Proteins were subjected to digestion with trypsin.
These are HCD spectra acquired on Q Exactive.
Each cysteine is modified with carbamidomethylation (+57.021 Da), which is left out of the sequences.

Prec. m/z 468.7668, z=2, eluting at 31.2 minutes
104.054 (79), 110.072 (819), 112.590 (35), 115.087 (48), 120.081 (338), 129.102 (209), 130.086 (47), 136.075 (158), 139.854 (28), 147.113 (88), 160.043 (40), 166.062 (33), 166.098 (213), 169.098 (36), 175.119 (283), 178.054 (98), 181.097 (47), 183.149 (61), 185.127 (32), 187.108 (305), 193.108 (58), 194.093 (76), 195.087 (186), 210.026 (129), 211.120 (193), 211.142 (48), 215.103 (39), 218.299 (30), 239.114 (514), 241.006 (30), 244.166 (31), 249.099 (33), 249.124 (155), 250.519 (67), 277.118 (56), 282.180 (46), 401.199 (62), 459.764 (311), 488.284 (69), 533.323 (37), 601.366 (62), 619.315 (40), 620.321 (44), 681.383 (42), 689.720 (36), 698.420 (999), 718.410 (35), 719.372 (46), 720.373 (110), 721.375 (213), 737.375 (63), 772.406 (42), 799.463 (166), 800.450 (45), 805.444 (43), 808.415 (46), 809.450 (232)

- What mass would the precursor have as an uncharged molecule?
  Applying (m/z − 1.00728) × 2 yields 935.519 Da.

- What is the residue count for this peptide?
  It contains 8 residues.

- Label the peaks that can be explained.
  175.119 y_1 +R, 488.284 y_4 +ALE, 601.366 y_5 +L, 698.420 y_6 +P, 799.463 y_7 +T, 239.114 b_2 +HT, 211.120 a_2, 459.764 precursor-18^2+, 183.149 internal PL-28, 185.127 internal LA, 211.142 internal PL, 282.180 internal PLA, 110.072 immonium H

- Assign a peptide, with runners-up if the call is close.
  - HTPLALER | firm

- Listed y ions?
  y1, y4, y5, y6 and y7.

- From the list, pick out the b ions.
  b2.

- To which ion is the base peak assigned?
  The signal at m/z 698.420 is annotated y_6: the last 6 residues (PLALER), charge 1+.